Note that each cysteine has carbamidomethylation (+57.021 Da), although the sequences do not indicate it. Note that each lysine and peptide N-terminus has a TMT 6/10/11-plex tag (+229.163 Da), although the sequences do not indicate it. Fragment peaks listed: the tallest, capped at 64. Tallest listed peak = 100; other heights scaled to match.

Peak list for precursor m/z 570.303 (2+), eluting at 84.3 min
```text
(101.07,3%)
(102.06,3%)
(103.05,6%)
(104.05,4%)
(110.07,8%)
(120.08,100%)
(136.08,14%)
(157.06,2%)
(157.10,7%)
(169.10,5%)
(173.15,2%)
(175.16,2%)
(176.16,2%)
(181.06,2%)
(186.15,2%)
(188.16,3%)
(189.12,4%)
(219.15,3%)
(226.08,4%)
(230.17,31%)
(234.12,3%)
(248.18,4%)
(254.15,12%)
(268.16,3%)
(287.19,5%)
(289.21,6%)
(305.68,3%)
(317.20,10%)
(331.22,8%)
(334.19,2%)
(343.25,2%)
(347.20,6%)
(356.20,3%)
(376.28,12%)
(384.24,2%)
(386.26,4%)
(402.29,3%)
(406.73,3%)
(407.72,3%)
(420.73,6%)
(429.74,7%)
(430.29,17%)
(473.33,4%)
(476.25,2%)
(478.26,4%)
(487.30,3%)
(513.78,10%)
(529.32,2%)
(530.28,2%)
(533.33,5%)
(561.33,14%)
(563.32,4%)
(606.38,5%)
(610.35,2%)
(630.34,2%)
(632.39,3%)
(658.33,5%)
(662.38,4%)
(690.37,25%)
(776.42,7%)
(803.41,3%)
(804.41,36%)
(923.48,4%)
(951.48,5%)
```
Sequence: TVMENFVA (98%)
Molecular formula: C48[13C]4H83N10[15N]O15S | Calculated mass: 1138.5895 Da | Share of listed intensity explained: 53% | Organism: Bos taurus | Cleavage: one end was not made by the enzyme | Stretches of unproven order: V7-A8
What each peak is:
```text
(101.07,3%) ?
(102.06,3%) Imm-E
(103.05,6%) ?
(104.05,4%) Imm-M
(110.07,8%) ?
(120.08,100%) Imm-F
(136.08,14%) ?
(157.06,2%) ?
(157.10,7%) ?
(169.10,5%) ?
(173.15,2%) ?
(175.16,2%) ?
(176.16,2%) ?
(181.06,2%) ?
(186.15,2%) ?
(188.16,3%) ?
(189.12,4%) y_2
(219.15,3%) ?
(226.08,4%) ?
(230.17,31%) tag ion
(234.12,3%) ?
(248.18,4%) ?
(254.15,12%) ?
(268.16,3%) ?
(287.19,5%) ?
(289.21,6%) ?
(305.68,3%) ?
(317.20,10%) ?
(331.22,8%) b_1
(334.19,2%) ?
(343.25,2%) ?
(347.20,6%) ?
(356.20,3%) ?
(376.28,12%) ?
(384.24,2%) ?
(386.26,4%) ?
(402.29,3%) a_2
(406.73,3%) ?
(407.72,3%) ?
(420.73,6%) ?
(429.74,7%) ?
(430.29,17%) b_2
(473.33,4%) ?
(476.25,2%) ?
(478.26,4%) ?
(487.30,3%) ?
(513.78,10%) ?
(529.32,2%) ?
(530.28,2%) ?
(533.33,5%) a_3
(561.33,14%) b_3
(563.32,4%) ?
(606.38,5%) ?
(610.35,2%) ?
(630.34,2%) ?
(632.39,3%) ?
(658.33,5%) ?
(662.38,4%) ?
(690.37,25%) b_4
(776.42,7%) ?
(803.41,3%) ?
(804.41,36%) b_5
(923.48,4%) ?
(951.48,5%) b_6
```

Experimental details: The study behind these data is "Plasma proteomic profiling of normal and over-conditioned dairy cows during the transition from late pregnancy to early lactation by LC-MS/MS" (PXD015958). Species: Bos taurus. Proteins were cut into peptides with trypsin. The instrument was Q Exactive Plus.